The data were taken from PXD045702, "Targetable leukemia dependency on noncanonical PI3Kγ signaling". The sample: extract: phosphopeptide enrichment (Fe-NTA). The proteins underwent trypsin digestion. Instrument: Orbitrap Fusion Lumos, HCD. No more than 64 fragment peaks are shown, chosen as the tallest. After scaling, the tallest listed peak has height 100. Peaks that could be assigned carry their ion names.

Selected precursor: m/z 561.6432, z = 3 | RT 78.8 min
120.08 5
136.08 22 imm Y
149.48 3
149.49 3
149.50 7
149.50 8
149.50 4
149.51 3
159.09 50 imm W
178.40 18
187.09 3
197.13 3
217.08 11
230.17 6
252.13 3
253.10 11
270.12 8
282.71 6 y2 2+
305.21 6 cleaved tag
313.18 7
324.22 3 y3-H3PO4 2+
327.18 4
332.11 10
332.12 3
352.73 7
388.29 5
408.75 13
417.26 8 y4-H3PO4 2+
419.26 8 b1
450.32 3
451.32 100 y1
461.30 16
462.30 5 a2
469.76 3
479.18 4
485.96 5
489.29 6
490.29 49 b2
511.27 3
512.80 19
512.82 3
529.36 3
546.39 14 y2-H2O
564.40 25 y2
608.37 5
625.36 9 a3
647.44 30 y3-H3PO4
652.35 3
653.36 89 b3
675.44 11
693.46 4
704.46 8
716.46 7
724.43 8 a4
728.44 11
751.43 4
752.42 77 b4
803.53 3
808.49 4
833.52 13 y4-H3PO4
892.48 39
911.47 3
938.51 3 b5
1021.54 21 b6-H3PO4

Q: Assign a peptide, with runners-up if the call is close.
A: (tmtpro)-NAYVWT(ph)LK(tmtpro)
Posterior probability: 99%